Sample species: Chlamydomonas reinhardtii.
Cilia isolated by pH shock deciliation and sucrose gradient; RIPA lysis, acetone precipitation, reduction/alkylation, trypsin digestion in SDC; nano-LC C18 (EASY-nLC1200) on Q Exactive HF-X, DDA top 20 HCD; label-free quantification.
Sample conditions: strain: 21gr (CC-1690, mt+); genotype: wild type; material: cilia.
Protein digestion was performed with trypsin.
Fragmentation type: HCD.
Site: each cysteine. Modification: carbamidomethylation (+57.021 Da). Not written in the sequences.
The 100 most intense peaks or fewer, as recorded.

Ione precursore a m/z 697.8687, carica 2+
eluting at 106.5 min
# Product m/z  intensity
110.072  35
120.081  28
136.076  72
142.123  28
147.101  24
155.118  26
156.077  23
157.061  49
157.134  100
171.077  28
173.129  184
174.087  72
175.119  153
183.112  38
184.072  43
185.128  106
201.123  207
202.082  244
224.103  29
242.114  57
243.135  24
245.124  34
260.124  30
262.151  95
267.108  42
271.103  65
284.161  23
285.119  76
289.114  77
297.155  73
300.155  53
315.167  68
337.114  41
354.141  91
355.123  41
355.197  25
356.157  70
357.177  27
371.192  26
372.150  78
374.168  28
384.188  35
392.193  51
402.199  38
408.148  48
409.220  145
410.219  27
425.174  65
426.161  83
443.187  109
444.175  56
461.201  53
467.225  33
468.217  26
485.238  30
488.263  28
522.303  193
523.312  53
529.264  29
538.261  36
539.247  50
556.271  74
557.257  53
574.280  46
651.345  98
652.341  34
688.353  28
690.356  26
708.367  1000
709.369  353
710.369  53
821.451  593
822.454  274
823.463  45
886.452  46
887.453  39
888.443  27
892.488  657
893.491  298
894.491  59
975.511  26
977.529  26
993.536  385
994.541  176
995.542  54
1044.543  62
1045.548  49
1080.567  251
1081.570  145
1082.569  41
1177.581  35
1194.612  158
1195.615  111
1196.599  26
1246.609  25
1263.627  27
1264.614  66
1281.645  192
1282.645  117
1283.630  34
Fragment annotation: 175.119: y(1) +R, 262.151: y(2) +S, 409.220: y(3) +F, 522.303: y(4) +I, 651.345: y(5) +E, 708.367: y(6) +G, 821.451: y(7) +I, 892.488: y(8) +A, 993.536: y(9) +T, 1080.567: y(10) +S, 1194.612: y(11) +N, 1281.645: y(12) +S, 201.123: b(2) +IS, 315.167: b(3) +N, 402.199: b(4) +S, 574.280: b(6) +TA, 245.124: y(2)-NH3, 392.193: y(3)-NH3, 690.356: y(6)-H2O, 488.263: y(9)-H2O^2, 1177.581: y(11)-NH3, 1263.627: y(12)-H2O, 1264.614: y(12)-NH3, 183.112: b(2)-H2O, 297.155: b(3)-H2O, 384.188: b(4)-H2O, 485.238: b(5)-H2O, 556.271: b(6)-H2O, 557.257: b(6)-NH3, 173.129: a(2), 157.134: internal-AI-CO, 174.087: internal-SN-CO, 184.072: internal-SN-H2O, 185.128: internal-AI, 202.082: internal-SN, 242.114: internal-STA-H2O, 243.135: internal-EI, 260.124: internal-STA, 271.103: internal-SNS-H2O, 289.114: internal-SNS, 300.155: internal-IGE, 371.192: internal-AIGE, 374.168: internal-NSTA, 120.081: immonium F, 410.219: y(3) M+1, 709.369: y(6) M+1, 710.369: y(6) M+2, 822.454: y(7) M+1, 823.463: y(7) M+2, 893.491: y(8) M+1, 894.491: y(8) M+2, 994.541: y(9) M+1, 995.542: y(9) M+2, 1081.570: y(10) M+1, 1082.569: y(10) M+2, 1195.615: y(11) M+1, 1282.645: y(12) M+1
Plausible peptides: {"ISNSTAIGEIFSR": 0.99}
Modified residues: none; Elemental formula: C60H99N17O21; Precursor error: +1.9 ppm; Intensity explained: 80%; Residues whose order the peaks leave open: none